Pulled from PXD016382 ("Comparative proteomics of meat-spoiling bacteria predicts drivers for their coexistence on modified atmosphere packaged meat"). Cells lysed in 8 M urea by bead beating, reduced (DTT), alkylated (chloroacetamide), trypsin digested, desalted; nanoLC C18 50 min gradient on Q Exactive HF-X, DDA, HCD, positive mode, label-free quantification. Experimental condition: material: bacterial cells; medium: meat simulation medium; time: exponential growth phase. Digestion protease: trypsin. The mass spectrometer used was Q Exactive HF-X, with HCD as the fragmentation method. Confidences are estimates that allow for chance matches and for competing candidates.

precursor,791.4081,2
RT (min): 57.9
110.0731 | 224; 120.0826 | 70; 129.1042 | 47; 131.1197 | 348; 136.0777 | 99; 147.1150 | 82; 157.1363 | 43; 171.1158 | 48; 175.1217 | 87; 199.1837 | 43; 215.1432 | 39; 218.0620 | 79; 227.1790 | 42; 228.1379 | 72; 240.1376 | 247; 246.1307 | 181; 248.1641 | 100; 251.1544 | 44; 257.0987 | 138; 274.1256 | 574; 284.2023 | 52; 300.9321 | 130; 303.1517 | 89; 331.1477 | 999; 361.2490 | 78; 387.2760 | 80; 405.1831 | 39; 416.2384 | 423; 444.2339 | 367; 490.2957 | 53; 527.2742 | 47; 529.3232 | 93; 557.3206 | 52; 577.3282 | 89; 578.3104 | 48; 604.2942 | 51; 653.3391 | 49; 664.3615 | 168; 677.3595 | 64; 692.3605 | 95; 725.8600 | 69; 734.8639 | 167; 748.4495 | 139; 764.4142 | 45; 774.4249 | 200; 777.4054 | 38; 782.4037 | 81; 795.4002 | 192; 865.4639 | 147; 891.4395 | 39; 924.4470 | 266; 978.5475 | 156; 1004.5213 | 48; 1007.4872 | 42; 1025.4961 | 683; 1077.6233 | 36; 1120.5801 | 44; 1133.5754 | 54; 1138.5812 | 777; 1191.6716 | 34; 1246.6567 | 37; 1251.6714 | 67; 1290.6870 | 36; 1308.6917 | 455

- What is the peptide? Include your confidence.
  LC[+57.0215]GILTEMSSELTK (secure, 99%)

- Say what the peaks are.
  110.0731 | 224 n/a; 120.0826 | 70 n/a; 129.1042 | 47 y1-H2O; 131.1197 | 348 n/a; 136.0777 | 99 n/a; 147.1150 | 82 y1; 157.1363 | 43 n/a; 171.1158 | 48 int GI; 175.1217 | 87 n/a; 199.1837 | 43 int IL-CO; 215.1432 | 39 int LT; 218.0620 | 79 int C[+57.0215]G; 227.1790 | 42 int IL; 228.1379 | 72 n/a; 240.1376 | 247 n/a; 246.1307 | 181 a2; 248.1641 | 100 y2; 251.1544 | 44 n/a; 257.0987 | 138 n/a; 274.1256 | 574 b2; 284.2023 | 52 int GIL; 300.9321 | 130 n/a; 303.1517 | 89 a3; 331.1477 | 999 b3; 361.2490 | 78 y3; 387.2760 | 80 n/a; 405.1831 | 39 n/a; 416.2384 | 423 a4; 444.2339 | 367 b4; 490.2957 | 53 y4; 527.2742 | 47 n/a; 529.3232 | 93 a5; 557.3206 | 52 b5; 577.3282 | 89 y5; 578.3104 | 48 n/a; 604.2942 | 51 n/a; 653.3391 | 49 n/a; 664.3615 | 168 y6; 677.3595 | 64 n/a; 692.3605 | 95 n/a; 725.8600 | 69 y13-H2O++; 734.8639 | 167 y13++; 748.4495 | 139 n/a; 764.4142 | 45 n/a; 774.4249 | 200 n/a; 777.4054 | 38 n/a; 782.4037 | 81 parent-H2O++; 795.4002 | 192 y7; 865.4639 | 147 n/a; 891.4395 | 39 n/a; 924.4470 | 266 y8; 978.5475 | 156 n/a; 1004.5213 | 48 n/a; 1007.4872 | 42 y9-H2O; 1025.4961 | 683 y9; 1077.6233 | 36 n/a; 1120.5801 | 44 y10-H2O; 1133.5754 | 54 n/a; 1138.5812 | 777 y10; 1191.6716 | 34 n/a; 1246.6567 | 37 n/a; 1251.6714 | 67 y11; 1290.6870 | 36 y12-H2O; 1308.6917 | 455 y12

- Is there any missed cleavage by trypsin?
  Zero.